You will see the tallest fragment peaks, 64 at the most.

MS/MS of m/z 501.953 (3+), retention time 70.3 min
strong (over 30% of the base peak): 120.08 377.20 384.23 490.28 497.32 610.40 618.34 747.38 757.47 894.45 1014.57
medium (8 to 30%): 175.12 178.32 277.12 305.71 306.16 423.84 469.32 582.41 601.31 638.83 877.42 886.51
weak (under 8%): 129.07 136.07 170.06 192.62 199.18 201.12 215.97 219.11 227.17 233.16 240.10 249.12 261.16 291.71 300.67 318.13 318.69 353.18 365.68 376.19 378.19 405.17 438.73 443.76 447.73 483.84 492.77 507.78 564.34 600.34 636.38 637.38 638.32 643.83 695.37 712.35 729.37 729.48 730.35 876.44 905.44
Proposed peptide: RVQIIFEQLAMR
Certainty: 99%
Other candidates: nothing close
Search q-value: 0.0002; Measured neutral mass: 1502.837 Da; Residues whose order the peaks leave open: R1-Q3
Marked peaks: 175.12 = y(1), 306.16 = y(2), 377.20 = y(3), 490.28 = y(4), 618.34 = y(5), 747.38 = y(6), 894.45 = y(7), 447.73 = y(7) 2+, 384.23 = b(3), 192.62 = b(3) 2+, 497.32 = b(4), 610.40 = b(5), 305.71 = b(5) 2+, 757.47 = b(6), 886.51 = b(7), 443.76 = b(7) 2+, 1014.57 = b(8), 564.34 = b(9) 2+, 601.31 = y(5)-NH3, 729.37 = y(6)-H2O, 730.35 = y(6)-NH3, 365.68 = y(6)-NH3 2+, 876.44 = y(7)-H2O, 877.42 = y(7)-NH3, 438.73 = y(7)-H2O 2+, 120.08 = b(2)-NH3 2+, 469.32 = a(4), 582.41 = a(5), 729.48 = a(6), 199.18 = internal II-CO, 227.17 = internal II, 233.16 = internal IF-CO, 249.12 = internal FE-CO, 261.16 = internal IF, 277.12 = internal FE, 405.17 = internal FEQ

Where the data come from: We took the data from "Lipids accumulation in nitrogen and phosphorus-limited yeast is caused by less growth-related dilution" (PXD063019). The study's record names Yarrowia lipolytica and Rhodotorula toruloides. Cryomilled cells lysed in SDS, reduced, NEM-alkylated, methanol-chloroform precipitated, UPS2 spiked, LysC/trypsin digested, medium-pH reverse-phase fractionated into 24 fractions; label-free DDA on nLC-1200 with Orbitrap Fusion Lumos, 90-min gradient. Sample conditions: strain: IFO0880; material: cells; method: label-free data-dependent acquisition, Orbitrap Fusion Lumos. Proteins were subjected to digestion with trypsin. For these spectra the fragmentation method was HCD.